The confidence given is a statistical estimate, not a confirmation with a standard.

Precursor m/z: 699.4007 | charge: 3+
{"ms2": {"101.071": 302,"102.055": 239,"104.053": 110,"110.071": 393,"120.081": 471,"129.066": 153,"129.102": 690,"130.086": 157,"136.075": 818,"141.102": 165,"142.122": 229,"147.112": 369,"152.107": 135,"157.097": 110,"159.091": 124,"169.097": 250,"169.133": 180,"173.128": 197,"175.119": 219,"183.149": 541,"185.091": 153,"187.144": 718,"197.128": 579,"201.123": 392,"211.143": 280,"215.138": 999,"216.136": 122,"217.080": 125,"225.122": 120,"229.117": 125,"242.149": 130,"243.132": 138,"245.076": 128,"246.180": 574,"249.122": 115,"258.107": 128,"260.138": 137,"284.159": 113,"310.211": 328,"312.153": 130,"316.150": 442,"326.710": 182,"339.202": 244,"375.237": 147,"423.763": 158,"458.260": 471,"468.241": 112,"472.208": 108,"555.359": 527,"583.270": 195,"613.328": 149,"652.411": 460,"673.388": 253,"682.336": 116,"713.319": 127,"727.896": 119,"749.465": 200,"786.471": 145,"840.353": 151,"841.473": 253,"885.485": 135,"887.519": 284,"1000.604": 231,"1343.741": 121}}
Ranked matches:
1. LTLSPIQEDVLTLSKPDVK (very strong)
Elemental formula: C94H162N22O31 | Precursor mass error: +1.3 ppm | Cleavages seen: 10 of 18 | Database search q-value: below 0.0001 | Protein's organism: Drosophila melanogaster | Neutral mass: 2095.180 Da
Peak labels:
- Q immonium, 101.071
- E immonium, 102.055
- y1-18, 129.102
- y1-17, 130.086
- y1, 147.112
- a2, 187.144
- b2-18, 197.128
- b2, 215.138
- y2, 246.180
- b3-18, 310.211
- int(PDV), 312.153
- int(PIQ), 339.202
- y4, 458.260
- int(PIQED), 583.270
- y6, 673.388
- int(PIQEDV), 682.336
- y13-17^2, 727.896
- y7, 786.471
- y15^2, 841.473
- y8, 887.519
- y9, 1000.604
- y12, 1343.741

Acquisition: Origin (species): Drosophila melanogaster. Protein cleavage by trypsin. The peptide ions were fragmented by HCD; the mass spectrometer was Q Exactive.